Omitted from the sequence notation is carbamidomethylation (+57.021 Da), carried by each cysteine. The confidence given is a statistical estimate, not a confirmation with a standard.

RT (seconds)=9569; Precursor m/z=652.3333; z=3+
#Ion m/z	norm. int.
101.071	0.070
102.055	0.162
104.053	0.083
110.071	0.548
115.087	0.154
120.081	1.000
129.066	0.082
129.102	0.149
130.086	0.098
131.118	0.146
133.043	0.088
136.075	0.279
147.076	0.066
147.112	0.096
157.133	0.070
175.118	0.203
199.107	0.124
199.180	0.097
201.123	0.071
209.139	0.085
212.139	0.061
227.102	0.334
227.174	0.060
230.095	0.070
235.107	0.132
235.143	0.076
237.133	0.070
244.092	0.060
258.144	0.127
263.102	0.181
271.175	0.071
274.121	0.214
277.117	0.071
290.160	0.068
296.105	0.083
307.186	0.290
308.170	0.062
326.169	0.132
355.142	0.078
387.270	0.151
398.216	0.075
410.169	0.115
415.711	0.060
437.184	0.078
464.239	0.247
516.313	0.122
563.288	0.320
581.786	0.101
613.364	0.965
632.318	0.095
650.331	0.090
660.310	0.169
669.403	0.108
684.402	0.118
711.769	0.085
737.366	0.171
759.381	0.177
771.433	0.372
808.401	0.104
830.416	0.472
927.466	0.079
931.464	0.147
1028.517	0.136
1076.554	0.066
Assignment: FDFIHVAPPCSAPEVLR, secure
Mods: only the fixed ones
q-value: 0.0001
Precursor neutral mass: 1953.978 Da
Peak identities:
- imm(E), 102.06
- imm(H), 110.07
- imm(F), 120.08
- imm(C(cam)), 133.04
- y1+, 175.12
- internal PE-CO, 199.11
- internal HV-CO, 209.14
- internal PE, 227.10
- a2+, 235.11
- internal HV, 237.13
- b2+, 263.10
- y2-NH3+, 271.18
- y5++, 307.19
- internal HVA, 308.17
- internal PEV, 326.17
- internal PPC, 355.14
- y3+, 387.27
- internal FIH, 398.22
- b3+, 410.17
- b7++, 415.71
- b8++, 464.24
- y4+, 516.31
- y10++, 563.29
- y5+, 613.36
- a5+, 632.32
- b5+, 660.31
- y6+, 684.40
- b6+, 759.38
- y7+, 771.43
- b7+, 830.42
- b8+, 927.47
- y8+, 931.46
- y9+, 1028.52

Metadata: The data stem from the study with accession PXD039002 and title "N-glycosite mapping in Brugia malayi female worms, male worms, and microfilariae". Sample from Brugia malayi. Conditions of this sample: material: whole worms; time: adult male; treatment: PNGase F deglycosylation in 18O water; extract: total tryptic peptides (no enrichment). The proteins were cleaved with trypsin. Measurements were performed with Q Exactive as the instrument.